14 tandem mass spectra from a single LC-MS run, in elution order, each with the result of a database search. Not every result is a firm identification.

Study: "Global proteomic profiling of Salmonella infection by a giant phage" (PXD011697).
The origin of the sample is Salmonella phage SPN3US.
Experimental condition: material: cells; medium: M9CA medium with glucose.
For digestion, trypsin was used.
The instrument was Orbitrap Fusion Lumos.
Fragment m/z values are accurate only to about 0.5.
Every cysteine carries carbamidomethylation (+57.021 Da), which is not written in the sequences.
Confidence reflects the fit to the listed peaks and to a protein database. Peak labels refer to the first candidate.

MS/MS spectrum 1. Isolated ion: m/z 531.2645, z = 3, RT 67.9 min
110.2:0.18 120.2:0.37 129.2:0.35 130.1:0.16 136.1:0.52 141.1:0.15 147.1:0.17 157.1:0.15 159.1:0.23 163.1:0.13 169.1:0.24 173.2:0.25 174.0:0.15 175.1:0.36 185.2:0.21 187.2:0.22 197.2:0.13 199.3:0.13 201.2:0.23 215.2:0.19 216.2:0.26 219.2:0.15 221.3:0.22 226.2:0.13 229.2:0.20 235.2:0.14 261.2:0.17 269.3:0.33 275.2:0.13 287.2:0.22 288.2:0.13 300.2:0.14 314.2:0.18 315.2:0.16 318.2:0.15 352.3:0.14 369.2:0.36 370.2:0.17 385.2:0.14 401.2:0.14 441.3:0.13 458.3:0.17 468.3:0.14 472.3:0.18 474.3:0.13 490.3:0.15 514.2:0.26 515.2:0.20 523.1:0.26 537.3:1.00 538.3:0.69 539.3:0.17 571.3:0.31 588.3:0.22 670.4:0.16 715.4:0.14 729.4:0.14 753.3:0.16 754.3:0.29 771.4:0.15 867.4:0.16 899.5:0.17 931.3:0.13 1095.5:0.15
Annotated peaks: -
Peptide call: no peptide assigned

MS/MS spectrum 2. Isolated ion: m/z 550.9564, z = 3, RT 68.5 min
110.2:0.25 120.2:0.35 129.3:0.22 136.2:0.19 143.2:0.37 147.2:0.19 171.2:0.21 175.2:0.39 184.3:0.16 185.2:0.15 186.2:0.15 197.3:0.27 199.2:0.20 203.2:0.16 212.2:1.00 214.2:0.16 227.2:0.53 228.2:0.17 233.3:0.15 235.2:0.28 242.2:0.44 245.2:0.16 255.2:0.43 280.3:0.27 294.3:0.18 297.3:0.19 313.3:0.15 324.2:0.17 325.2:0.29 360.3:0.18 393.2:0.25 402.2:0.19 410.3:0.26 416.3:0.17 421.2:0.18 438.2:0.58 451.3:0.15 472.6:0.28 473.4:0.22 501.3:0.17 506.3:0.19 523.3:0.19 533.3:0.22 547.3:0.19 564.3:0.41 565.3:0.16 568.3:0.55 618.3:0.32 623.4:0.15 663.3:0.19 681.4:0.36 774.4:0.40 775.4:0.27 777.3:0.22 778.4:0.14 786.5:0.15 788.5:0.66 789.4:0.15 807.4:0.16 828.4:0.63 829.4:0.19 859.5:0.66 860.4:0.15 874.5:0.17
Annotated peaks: -
Peptide call: unassigned

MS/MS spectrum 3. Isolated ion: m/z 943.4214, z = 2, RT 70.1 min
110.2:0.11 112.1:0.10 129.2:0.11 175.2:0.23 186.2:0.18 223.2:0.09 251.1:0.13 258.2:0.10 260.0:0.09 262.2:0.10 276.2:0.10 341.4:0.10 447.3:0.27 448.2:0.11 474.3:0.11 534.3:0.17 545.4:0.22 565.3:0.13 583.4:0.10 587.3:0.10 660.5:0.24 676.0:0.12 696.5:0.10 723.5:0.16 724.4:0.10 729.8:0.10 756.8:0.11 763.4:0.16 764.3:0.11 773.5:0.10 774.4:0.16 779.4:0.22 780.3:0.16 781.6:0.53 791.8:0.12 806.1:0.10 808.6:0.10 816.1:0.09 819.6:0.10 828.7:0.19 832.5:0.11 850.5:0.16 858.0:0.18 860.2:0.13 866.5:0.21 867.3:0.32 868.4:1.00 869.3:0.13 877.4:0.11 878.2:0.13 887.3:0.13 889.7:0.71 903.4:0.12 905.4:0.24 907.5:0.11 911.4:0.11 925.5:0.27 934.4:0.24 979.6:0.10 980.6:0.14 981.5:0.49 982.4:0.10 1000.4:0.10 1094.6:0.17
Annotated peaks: -
Peptide call: no peptide assigned

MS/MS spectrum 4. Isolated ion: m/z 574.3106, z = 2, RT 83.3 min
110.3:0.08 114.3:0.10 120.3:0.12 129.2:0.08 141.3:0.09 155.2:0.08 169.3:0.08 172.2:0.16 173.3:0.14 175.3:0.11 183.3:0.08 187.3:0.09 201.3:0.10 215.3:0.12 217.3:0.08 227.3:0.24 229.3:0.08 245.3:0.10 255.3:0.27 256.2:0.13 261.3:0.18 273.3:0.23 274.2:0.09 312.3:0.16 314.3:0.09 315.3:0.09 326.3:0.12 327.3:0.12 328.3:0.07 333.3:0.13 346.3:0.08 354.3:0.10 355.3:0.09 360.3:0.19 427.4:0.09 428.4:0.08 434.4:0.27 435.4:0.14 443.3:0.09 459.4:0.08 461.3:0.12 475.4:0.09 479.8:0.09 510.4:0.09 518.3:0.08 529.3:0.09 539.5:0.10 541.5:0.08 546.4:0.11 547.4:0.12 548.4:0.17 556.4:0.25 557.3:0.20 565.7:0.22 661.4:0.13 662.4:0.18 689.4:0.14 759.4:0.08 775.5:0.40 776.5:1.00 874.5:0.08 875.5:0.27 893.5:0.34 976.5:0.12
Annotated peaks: -
Peptide call: not identified

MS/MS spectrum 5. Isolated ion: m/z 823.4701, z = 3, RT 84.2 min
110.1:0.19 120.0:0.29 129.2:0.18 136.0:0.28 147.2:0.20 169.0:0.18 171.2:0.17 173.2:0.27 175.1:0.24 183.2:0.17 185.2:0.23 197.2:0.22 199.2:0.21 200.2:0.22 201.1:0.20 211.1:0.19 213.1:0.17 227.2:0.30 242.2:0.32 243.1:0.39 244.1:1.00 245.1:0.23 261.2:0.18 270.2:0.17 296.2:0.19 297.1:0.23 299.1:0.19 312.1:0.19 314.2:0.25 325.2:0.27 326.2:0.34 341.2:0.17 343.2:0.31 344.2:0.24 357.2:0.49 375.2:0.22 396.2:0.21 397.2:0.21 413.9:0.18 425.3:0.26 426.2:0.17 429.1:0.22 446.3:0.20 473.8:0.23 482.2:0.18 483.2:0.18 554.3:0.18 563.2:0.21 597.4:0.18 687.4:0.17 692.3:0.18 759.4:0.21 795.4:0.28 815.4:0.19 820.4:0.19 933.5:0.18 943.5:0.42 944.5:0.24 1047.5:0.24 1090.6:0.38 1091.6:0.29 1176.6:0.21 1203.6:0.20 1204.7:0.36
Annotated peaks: -
Peptide call: no peptide assigned

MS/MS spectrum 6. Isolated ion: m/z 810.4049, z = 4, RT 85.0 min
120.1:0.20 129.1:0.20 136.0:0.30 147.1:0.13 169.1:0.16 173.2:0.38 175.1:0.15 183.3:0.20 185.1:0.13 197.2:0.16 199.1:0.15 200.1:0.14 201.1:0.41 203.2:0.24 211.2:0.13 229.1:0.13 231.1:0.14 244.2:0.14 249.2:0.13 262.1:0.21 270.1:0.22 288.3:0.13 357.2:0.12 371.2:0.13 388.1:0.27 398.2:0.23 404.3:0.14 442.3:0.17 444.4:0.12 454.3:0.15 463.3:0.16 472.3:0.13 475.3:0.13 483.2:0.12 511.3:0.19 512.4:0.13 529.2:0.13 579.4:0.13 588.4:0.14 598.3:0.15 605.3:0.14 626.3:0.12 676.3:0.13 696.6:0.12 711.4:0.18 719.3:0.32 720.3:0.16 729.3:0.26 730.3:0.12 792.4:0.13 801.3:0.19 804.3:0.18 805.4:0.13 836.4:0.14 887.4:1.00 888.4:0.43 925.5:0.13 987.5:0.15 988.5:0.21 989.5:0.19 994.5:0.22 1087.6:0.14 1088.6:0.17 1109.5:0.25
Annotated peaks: -
Peptide call: unidentified

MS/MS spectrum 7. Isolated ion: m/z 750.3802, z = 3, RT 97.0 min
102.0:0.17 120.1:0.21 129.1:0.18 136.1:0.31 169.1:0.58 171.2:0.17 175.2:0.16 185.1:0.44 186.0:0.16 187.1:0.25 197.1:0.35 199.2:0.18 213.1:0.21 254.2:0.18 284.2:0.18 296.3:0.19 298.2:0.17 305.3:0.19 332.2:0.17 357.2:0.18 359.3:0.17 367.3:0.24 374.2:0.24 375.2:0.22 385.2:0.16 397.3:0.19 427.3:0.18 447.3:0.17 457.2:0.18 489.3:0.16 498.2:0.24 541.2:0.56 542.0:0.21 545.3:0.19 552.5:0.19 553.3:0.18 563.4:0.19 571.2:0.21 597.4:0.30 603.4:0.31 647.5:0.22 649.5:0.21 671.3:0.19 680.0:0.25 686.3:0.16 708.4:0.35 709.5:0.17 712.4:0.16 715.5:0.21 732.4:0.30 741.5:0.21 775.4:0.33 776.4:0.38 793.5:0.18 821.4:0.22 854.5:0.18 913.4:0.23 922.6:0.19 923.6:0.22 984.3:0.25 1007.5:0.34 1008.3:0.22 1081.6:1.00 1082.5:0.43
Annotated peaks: -
Peptide call: unidentified

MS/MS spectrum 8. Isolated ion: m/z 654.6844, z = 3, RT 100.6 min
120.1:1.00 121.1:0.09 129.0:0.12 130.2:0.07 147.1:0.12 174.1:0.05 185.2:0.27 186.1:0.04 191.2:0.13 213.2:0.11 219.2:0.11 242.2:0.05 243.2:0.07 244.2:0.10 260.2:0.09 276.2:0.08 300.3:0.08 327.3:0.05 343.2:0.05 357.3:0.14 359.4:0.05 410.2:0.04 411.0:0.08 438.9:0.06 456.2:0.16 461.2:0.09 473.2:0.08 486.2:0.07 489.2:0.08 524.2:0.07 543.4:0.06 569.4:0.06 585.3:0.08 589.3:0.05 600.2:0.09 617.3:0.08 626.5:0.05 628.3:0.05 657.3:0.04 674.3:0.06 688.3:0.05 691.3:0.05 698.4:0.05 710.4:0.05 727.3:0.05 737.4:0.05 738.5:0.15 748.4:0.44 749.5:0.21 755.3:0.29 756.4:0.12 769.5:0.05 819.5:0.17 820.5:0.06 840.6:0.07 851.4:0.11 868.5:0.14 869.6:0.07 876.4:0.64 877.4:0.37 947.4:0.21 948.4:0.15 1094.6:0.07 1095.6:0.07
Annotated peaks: -
Peptide call: unknown

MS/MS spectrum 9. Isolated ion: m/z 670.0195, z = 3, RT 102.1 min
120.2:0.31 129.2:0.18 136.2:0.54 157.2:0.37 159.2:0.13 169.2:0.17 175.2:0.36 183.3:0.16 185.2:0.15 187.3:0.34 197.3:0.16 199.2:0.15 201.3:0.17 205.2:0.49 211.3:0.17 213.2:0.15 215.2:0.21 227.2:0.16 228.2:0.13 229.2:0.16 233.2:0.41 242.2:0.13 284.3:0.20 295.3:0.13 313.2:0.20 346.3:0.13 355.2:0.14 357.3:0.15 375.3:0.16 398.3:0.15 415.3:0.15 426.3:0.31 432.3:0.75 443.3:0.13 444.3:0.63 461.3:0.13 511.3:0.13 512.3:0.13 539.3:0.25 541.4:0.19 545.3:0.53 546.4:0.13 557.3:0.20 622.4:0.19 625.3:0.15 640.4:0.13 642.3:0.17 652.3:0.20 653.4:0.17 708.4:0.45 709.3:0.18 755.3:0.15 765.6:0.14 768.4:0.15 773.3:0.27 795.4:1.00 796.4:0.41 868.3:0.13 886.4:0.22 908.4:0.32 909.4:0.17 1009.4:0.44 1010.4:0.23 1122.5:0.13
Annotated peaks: -
Peptide call: no reliable match

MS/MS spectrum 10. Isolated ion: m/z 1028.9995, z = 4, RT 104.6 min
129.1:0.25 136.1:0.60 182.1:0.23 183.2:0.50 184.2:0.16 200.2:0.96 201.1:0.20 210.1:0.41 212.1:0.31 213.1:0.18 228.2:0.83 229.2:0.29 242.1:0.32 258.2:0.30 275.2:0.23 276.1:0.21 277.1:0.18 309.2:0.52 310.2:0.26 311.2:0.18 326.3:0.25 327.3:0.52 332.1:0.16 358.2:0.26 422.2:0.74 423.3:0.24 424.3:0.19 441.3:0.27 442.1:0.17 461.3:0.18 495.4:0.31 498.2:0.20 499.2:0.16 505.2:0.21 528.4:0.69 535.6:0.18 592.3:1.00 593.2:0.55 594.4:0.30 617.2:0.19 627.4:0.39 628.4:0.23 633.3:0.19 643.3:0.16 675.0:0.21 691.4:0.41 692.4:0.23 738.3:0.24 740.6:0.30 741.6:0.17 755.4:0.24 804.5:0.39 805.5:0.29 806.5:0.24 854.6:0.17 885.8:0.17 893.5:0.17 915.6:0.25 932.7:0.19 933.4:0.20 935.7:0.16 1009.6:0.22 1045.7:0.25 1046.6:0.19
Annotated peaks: -
Peptide call: no peptide assigned

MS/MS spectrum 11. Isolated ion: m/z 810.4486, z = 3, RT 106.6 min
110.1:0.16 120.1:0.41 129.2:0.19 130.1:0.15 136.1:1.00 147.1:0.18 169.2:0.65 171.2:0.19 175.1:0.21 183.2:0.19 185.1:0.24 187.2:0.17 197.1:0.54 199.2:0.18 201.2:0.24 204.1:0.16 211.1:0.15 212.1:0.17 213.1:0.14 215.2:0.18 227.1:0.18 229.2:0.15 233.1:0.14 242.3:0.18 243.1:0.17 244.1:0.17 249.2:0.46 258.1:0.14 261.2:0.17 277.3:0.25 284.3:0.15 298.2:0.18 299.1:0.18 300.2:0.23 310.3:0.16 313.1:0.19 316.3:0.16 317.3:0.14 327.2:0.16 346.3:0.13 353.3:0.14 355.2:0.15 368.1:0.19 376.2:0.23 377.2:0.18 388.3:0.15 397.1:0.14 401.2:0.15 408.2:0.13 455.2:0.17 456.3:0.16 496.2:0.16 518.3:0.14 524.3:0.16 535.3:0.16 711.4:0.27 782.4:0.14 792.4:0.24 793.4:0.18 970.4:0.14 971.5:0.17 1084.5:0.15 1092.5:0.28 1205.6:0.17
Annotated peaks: -
Peptide call: unassigned

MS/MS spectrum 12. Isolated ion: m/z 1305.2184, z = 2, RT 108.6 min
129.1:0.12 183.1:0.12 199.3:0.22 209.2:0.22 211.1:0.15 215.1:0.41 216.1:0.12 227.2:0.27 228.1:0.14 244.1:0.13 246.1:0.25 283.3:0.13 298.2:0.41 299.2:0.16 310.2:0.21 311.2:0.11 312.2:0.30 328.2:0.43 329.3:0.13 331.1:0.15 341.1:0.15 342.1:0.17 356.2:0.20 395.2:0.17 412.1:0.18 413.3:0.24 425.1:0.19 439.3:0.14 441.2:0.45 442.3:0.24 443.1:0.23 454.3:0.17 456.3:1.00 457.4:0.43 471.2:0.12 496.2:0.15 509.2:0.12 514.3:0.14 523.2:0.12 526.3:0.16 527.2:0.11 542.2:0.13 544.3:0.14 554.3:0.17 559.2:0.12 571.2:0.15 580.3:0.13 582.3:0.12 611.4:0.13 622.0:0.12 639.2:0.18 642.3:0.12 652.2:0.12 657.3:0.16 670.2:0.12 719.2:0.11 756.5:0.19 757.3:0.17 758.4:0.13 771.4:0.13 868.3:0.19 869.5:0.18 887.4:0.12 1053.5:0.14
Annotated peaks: 642.3 y6 | 622.0 y12²⁺ | 756.5 y14²⁺ | 571.2 b5 | 215.1 y2-NH3 | 183.1 b2-NH3 | 425.1 b4-NH3 | 554.3 b5-NH3 | 312.2 b3-NH3 or y3-NH3 | 442.3 b4 or y4
Peptide call: KAELESAALNARLAAETIDISLPGR
Match confidence: very likely

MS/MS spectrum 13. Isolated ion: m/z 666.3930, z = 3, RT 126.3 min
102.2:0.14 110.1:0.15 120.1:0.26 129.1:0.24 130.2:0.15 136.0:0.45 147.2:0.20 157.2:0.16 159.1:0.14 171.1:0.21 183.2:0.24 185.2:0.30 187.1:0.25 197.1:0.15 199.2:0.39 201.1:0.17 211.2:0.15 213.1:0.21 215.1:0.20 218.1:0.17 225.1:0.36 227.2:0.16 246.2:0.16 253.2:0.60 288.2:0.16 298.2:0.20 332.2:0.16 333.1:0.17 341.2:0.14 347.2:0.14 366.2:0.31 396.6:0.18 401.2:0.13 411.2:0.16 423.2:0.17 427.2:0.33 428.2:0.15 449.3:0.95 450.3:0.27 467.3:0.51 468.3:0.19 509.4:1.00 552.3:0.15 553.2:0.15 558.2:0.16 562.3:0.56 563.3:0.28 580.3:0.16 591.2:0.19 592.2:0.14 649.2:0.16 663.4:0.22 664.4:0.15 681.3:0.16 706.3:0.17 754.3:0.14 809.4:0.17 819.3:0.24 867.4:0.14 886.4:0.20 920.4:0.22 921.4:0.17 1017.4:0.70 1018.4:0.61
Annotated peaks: -
Peptide call: unknown

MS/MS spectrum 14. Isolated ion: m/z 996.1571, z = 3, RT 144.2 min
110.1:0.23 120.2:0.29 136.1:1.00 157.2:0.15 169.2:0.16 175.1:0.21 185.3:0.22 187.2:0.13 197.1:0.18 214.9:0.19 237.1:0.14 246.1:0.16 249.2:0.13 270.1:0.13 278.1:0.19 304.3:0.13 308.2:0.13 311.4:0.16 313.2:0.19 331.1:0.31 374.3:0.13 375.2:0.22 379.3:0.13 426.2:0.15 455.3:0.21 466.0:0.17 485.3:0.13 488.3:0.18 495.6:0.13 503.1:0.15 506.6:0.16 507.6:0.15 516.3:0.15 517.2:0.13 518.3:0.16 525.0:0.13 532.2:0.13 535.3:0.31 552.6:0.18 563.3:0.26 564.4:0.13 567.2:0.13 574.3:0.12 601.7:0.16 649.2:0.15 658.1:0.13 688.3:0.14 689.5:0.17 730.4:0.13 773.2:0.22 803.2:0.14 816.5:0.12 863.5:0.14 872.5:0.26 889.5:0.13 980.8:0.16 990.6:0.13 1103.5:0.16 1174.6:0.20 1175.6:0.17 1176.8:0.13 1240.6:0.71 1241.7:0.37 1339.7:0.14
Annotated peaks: -
Peptide call: no peptide assigned